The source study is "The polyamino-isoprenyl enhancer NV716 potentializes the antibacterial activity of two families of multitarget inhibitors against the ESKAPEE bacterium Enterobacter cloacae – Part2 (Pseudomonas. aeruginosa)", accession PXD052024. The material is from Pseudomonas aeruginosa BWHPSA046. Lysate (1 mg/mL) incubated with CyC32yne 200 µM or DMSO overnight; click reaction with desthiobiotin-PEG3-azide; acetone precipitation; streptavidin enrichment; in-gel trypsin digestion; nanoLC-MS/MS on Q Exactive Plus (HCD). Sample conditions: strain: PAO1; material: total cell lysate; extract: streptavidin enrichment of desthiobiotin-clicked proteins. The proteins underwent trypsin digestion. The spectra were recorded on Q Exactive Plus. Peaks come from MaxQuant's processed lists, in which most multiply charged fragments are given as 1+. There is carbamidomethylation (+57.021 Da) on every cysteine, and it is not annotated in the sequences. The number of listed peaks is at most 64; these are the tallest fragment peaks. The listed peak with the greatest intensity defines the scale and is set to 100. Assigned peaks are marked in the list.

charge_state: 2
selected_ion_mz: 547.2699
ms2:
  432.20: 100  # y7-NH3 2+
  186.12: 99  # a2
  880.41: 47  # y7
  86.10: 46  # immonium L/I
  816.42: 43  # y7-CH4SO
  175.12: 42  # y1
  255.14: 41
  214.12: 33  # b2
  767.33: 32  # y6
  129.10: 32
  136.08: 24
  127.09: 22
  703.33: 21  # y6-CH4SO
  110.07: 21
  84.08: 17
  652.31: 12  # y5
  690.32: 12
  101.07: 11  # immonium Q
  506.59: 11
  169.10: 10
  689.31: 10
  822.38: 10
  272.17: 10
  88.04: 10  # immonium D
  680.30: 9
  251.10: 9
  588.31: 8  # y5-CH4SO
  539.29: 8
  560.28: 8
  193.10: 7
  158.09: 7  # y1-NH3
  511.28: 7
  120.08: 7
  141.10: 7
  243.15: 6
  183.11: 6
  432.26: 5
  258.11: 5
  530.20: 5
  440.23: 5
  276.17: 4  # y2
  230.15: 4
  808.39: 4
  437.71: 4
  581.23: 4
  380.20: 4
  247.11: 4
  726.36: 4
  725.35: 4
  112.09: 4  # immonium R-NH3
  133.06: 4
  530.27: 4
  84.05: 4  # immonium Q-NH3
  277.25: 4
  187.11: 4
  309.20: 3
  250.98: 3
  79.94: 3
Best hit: NVIDTM[Oxidation]QTR, 99%
Modifications: oxidation on M6 | Chemical formula: C43H76N14O17S | Error: +1.7 ppm | Cleavages seen: 5 of 8 | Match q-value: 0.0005 | Residues whose order the peaks leave open: N1-V2, T5-Q7